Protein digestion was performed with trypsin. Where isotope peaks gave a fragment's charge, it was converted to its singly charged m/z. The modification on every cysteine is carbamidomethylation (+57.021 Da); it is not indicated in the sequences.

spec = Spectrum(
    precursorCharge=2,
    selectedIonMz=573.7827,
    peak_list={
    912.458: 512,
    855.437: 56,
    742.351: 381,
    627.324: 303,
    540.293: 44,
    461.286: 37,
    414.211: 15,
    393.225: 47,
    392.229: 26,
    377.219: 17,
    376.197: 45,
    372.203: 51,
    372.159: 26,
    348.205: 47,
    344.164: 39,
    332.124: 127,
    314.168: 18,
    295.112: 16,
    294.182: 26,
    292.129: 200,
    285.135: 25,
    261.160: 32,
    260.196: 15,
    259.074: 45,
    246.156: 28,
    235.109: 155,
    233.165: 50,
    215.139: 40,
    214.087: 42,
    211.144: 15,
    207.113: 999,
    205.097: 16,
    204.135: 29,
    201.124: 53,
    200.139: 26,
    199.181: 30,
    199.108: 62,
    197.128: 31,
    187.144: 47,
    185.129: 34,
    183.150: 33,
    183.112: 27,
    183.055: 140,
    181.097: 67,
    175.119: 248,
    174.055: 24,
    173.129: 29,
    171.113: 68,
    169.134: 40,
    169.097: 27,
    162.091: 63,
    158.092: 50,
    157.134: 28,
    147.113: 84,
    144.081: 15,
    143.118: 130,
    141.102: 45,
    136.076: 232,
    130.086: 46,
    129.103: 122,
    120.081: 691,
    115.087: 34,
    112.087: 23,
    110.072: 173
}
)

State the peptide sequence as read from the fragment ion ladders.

Converting the precursor at m/z 573.7827 (2+) to neutral mass gives 1145.551 Da.

The y series goes from the C-terminus, and its starting value is water plus a proton (19.018):
y1 175.119: +156.101 = R
y2 246.156: +71.037 = A
y3 393.225: +147.069 = F
y4 540.293: +147.068 = F
y5 627.324: +87.031 = S
y6 742.351: +115.027 = D
y7 855.437: +113.086 = L/I
y8 912.458: +57.021 = G
What is left from the last y ion to MH+: 234.10 = a gap, perhaps A + Y, or F + S, or H + P

b fragments, read from the N-terminus, starting with one proton (1.007):
b2 235.109: +234.102 = a gap, perhaps A + Y, or F + S, or H + P
b3 292.129: +57.020 = G

Partial sequence: {234.102}GLDSFFAR. Each L may be isoleucine.

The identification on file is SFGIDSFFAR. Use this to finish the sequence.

234.102 Da is SF, whose residues add up to 234.100.
Calculated mass 1145.551 Da; observed 1145.551 Da.

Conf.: 99%
Fragment ions:
| m/z | ion |
|---|---|
| 175.119 | y1 |
| 246.156 | y2 |
| 393.225 | y3 |
| 540.293 | y4 |
| 627.324 | y5 |
| 314.168 | y5++ |
| 742.351 | y6 |
| 855.437 | y7 |
| 912.458 | y8 |
| 235.109 | b2 |
| 292.129 | b3 |
| 158.092 | y1-NH3 |
| 376.197 | y3-NH3 |
| 207.113 | a2 |
| 143.118 | int. GI-CO |
| 171.113 | int. GI |
| 205.097 | int. FG |
| 112.087 | Imm-R-NH3 |
| 120.081 | Imm-F |